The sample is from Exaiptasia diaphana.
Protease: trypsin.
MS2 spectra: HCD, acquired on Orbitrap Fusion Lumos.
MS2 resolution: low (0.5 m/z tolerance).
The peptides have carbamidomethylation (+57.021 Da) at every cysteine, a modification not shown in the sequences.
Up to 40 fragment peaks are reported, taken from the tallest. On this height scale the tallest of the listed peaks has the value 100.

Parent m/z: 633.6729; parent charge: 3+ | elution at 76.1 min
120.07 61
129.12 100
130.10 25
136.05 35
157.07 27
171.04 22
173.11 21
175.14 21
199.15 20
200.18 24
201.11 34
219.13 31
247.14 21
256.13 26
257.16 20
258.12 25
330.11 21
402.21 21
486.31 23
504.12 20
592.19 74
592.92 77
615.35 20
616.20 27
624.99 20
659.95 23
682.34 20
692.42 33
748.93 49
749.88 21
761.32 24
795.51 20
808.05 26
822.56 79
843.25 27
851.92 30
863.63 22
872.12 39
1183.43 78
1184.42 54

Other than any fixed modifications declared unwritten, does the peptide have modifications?
Negative.

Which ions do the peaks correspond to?
175.14 is y1; 402.21 is y3; 843.25 is y6; 486.31 is y7(2+); 1183.43 is y9; 592.19 is y9(2+); 692.42 is y11(2+); 748.93 is y12(2+); 822.56 is y13(2+); 872.12 is y14(2+); 157.07 is b2; 256.13 is b3; 129.12 is a2; 120.07 is imm(F); 136.05 is imm(Y); 1184.42 is y9 M+1

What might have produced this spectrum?
GVVFLSIPDKYYDNLR
Confidence: confident, 99%